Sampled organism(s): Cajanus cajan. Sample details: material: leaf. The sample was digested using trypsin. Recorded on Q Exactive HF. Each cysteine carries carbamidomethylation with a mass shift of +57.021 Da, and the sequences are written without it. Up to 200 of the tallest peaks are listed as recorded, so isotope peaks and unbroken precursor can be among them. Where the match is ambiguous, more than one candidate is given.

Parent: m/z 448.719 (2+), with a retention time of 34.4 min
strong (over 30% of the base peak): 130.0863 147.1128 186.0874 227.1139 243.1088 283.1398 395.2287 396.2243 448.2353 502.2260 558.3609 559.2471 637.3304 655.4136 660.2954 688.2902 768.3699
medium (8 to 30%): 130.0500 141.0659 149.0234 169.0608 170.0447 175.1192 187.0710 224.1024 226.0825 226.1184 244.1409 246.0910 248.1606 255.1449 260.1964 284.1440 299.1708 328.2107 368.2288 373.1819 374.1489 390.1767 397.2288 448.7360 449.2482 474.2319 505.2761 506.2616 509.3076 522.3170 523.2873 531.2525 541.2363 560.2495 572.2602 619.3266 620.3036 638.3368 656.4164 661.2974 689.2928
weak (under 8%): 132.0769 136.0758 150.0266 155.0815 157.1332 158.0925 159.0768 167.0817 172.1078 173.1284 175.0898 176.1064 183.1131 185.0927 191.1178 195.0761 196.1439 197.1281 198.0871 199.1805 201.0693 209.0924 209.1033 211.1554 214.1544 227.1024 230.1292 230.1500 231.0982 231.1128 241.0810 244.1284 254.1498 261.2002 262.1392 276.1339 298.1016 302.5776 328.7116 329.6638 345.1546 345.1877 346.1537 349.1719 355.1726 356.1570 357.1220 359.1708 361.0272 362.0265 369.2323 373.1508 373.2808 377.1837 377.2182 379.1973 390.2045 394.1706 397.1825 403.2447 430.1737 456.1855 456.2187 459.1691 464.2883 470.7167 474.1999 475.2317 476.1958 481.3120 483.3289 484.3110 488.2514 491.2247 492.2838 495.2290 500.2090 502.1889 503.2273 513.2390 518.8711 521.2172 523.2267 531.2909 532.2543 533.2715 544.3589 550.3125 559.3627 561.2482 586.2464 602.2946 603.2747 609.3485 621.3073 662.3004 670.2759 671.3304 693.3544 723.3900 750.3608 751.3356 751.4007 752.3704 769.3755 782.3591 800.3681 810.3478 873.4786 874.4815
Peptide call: GAMNQFTK
Probability: 0.99
Bonds covered: 6 of 7; Source protein: Tropinone reductase isogeny (KK1_015062, A0A151SXU1); Residues: 173-180; Protein's organism: Cajanus cajan; Neutral mass: 895.423 Da
Ion assignments: 130.0863 [y1-NH3] | 147.1128 [y1] | 230.1500 [y2-H2O] | 248.1606 [y2] | 346.1537 [a4] | 357.1220 [b4-NH3] | 359.1708 [int(QFT-H2O)] | 374.1489 [b4] | 377.1837 [int(QFT)] | 377.2182 [y3-H2O] | 390.1767 [int(NQF)] | 395.2287 [y3] | 491.2247 [int(NQFT)] | 505.2761 [y4-H2O] | 506.2616 [y4-NH3] | 521.2172 [int(MNQF)] | 523.2873 [y4] | 620.3036 [y5-NH3] | 621.3073 [y5-NH3 isotope] | 637.3304 [y5] | 638.3368 [y5 isotope] | 750.3608 [y6-H2O] | 768.3699 [y6] | 769.3755 [y6 isotope]